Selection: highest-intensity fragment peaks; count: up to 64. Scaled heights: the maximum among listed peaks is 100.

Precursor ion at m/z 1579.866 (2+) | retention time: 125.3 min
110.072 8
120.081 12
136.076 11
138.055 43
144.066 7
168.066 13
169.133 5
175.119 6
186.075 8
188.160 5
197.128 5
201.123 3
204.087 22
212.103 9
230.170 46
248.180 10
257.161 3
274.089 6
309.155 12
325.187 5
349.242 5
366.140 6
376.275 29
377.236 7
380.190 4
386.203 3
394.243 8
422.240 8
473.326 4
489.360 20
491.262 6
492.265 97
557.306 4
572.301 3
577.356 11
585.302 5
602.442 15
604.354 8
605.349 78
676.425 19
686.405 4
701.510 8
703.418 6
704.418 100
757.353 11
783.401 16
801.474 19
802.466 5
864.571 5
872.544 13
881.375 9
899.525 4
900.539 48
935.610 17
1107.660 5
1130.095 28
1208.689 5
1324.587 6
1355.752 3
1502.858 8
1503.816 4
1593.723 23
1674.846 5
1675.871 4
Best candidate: [TMT6plex]-FDLVPVPPNLYGDFFTGDAYVILK[TMT6plex]
Match confidence: 0.99
Elemental formula: C148[13C]8H230N28[15N]2O39; Calculated mass: 3157.7146 Da; Bonds covered: 15 of 23; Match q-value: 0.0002; Measured neutral mass: 3157.717 Da; Order not shown by the fragments: P7-N9, L10-D13, F14-T16, G17-D18
Labelled peaks:
704.418  b4
492.265  b2
605.349  b3
900.539  b6
230.170  whole tag
376.275  y1
1130.095  y18(2+)
489.360  y2
676.425  a4
801.474  b5
935.610  y6
602.442  y3
872.544  a6
120.081  immonium F
309.155  internal PPN
577.356  a3
136.076  immonium Y
212.103  internal PN
701.510  y4
1502.858  y11
422.240  internal PPNL
377.236  b1
1107.660  y8
197.128  internal VP
585.302  internal PPNLY
864.571  y5
325.187  internal PNL
349.242  a1
169.133  internal VP-CO
1208.689  b9
686.405  b4-H2O

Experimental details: Derived from Bos taurus. Protein digestion was performed with trypsin. Instrument = Q Exactive.